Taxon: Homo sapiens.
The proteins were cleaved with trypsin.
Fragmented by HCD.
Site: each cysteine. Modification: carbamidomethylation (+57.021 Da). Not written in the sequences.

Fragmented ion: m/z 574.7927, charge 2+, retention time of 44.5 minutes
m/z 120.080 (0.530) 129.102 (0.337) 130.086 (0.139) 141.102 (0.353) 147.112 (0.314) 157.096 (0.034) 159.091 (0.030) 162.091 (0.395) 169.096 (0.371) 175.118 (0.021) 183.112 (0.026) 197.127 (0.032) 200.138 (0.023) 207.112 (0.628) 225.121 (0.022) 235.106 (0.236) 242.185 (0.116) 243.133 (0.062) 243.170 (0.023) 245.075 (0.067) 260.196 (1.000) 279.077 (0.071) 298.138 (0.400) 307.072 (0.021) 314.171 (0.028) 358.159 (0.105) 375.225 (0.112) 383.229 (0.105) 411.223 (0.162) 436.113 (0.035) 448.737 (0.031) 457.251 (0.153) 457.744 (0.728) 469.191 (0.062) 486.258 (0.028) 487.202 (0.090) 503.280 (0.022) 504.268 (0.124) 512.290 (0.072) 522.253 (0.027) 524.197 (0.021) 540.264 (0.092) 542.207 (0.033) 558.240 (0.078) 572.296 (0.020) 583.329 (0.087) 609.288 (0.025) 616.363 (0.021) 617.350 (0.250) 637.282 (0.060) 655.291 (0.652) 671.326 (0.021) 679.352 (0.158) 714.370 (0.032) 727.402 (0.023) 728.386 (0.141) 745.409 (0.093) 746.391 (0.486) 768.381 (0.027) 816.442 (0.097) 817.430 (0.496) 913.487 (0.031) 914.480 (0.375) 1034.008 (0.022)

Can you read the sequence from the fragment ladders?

The precursor's neutral mass is 1147.571 Da, given m/z 574.7927 and charge 2+.

In the y series, reading runs from the C-terminus and begins at water plus a proton (19.018):
y1 147.112: +128.094 = K
y2 260.196: +113.084 = L/I
y3 375.225: +115.029 = possibly D
y4 504.268: +129.043 = E
y5 617.350: +113.082 = L/I
y6 746.391: +129.041 = E
y7 817.430: +71.039 = A
y8 914.480: +97.050 = P
Step from the final y ion to the whole peptide (MH+): 234.10 = a mass that would fit A + Y, or F + S, or H + P

Result: {234.10}PAELE{115.029}LK, incomplete where a mass is shown. Read L as L or I.

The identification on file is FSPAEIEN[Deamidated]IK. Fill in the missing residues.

FS weighs 234.100, for the gap of 234.10.
N[Deamidated] weighs 115.027, for the gap of 115.029.
Calculated mass 1147.576 Da; observed 1147.571 Da.

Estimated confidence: high, 99%
Fragment assignments: 147.11 (y1) | 260.20 (y2) | 375.23 (y3) | 504.27 (y4) | 617.35 (y5) | 746.39 (y6) | 817.43 (y7) | 914.48 (y8) | 457.74 (y8^2+) | 235.11 (b2) | 129.10 (y1-H2O) | 130.09 (y1-NH3) | 242.19 (y2-H2O) | 243.17 (y2-NH3) | 486.26 (y4-H2O) | 728.39 (y6-H2O) | 448.74 (y8-H2O^2+) | 207.11 (a2) | 141.10 (internal PA-CO) | 169.10 (internal PA) | 225.12 (internal EI-H2O) | 243.13 (internal EI) | 245.08 (internal EN[Deamidated]) | 298.14 (internal PAE) | 314.17 (internal AEI) | 358.16 (internal IEN[Deamidated]) | 411.22 (internal PAEI) | 487.20 (internal EIEN[Deamidated]) | 540.26 (internal PAEIE) | 655.29 (internal PAEIEN[Deamidated]) | 120.08 (imm F)